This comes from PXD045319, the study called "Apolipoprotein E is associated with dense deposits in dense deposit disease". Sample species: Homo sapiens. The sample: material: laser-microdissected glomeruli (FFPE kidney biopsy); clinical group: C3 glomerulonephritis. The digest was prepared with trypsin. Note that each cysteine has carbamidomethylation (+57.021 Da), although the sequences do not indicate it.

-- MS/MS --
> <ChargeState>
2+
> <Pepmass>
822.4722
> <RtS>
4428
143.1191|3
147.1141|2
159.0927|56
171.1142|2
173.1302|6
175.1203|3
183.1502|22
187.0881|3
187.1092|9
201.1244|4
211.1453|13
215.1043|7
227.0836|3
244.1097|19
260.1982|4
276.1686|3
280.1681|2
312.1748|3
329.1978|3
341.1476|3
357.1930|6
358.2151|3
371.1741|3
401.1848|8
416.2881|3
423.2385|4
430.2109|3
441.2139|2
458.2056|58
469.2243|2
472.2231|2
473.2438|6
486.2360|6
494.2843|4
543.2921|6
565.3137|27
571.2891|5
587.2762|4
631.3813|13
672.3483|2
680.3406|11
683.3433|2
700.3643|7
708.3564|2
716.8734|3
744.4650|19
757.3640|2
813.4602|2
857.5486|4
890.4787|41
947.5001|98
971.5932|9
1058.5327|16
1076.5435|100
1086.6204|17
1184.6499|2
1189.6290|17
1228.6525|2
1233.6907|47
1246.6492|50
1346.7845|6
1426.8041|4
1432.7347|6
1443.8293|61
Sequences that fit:
1. VTPIFDNIISQGVLK, 99%
Mods: none; Formula: C76H126N18O22; Precursor mass error: +0.3 ppm; Protein match: Renin (REN, P00797); Protein positions: 206-220; Species: Homo sapiens; Neutral mass: 1642.930 Da
Assignments: {"1443.8293": "y13+", "1233.6907": "y11+", "744.4650": "y7+", "1086.6204": "y10+", "631.3813": "y6+", "971.5932": "y9+", "473.2438": "internal PIFD", "173.1302": "a2+", "1346.7845": "y12+", "857.5486": "y8+", "201.1244": "b2+", "260.1982": "y2+", "1426.8041": "y13-NH3+", "416.2881": "y4+", "358.2151": "internal PIF", "280.1681": "b3-H2O+", "1228.6525": "b11+", "147.1141": "y1+"}